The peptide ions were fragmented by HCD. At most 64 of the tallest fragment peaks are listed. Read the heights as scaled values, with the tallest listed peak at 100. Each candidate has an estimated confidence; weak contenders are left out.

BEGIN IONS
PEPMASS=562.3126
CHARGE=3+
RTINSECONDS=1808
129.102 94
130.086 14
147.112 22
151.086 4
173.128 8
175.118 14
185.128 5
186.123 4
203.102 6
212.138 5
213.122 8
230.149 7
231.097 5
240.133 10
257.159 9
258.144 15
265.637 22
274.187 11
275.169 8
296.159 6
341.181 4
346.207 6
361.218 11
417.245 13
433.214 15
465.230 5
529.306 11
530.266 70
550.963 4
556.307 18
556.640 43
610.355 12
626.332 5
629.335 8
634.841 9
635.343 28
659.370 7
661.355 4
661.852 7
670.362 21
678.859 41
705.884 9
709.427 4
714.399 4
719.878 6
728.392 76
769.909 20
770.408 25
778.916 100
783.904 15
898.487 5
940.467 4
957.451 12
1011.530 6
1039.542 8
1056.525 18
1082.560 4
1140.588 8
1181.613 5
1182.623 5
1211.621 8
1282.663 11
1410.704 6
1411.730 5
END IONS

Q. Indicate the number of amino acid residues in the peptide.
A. It contains 15 residues.

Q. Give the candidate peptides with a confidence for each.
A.
  KTVSPDRLELEAAQK | 99%

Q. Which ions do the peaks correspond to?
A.
y1 147.112
y2 275.169
y3 346.207
y4 417.245
y6 659.370
y9^2 529.306
y11^2 635.343
y12^2 678.859
y13^2 728.392
y14^2 778.916
b2 230.149
b11^2 634.841
b12^2 670.362
b13^2 705.884
b14^2 769.909
y1-H2O 129.102
y1-NH3 130.086
y2-H2O 257.159
y2-NH3 258.144
y7-H2O 770.408
y13-NH3^2 719.878
b2-H2O 212.138
b2-NH3 213.122
b11-NH3^2 626.332
b12-H2O^2 661.355
b12-NH3^2 661.852
p-H2O^3 556.307
p-NH3^3 556.640

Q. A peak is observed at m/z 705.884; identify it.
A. The peak at m/z 705.884 belongs to b13^2, i.e. the first 13 residues (KTVSPDRLELEAA), charge 2+.

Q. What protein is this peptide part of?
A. Importin subunit beta-1 (KPNB1, Q14974), residues 9 to 23.

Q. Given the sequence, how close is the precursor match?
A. The m/z calculates to 562.3125, so the error is +0.3 ppm.